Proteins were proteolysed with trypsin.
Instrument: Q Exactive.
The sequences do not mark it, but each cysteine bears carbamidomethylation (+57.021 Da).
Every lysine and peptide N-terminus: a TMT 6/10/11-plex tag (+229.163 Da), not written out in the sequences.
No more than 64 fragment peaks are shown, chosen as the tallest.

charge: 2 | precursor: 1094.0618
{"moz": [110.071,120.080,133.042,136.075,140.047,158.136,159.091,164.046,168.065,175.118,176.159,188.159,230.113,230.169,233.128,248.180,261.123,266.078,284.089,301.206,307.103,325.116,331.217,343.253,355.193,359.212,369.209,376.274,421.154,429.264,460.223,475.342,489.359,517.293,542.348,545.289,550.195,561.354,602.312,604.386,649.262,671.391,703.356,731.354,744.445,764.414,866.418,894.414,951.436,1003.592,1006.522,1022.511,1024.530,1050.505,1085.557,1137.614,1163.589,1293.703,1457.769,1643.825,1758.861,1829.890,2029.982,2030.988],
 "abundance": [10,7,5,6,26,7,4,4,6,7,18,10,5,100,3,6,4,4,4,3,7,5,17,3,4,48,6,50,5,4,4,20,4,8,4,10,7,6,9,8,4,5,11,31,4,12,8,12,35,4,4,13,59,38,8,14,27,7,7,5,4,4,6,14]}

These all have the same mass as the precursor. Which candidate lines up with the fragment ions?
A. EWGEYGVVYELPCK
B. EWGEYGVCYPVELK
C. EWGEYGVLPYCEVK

C, namely EWGEYGVLPYCEVK.

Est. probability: 0.99
Labelled peaks: 230.17 whole tag, 1024.53 y6, 376.27 y1, 359.21 b1, 1050.51 b7, 951.44 b6, 731.35 b4, 1163.59 b8, 475.34 y2, 331.22 a1, 1137.61 y7, 1022.51 a7, 764.41 y4, 894.41 b5, 703.36 a4, 545.29 b2, 602.31 b3, 866.42 a5, 604.39 y3, 517.29 a2, 1293.70 y9, 550.20 internal-PYCE, 136.08 Imm-Y, 421.15 internal-PYC, 133.04 Imm-C(cam), 649.26 internal-PYCEV, 1006.52 y6-H2O, 261.12 internal-PY, 159.09 Imm-W, 233.13 internal-PY-CO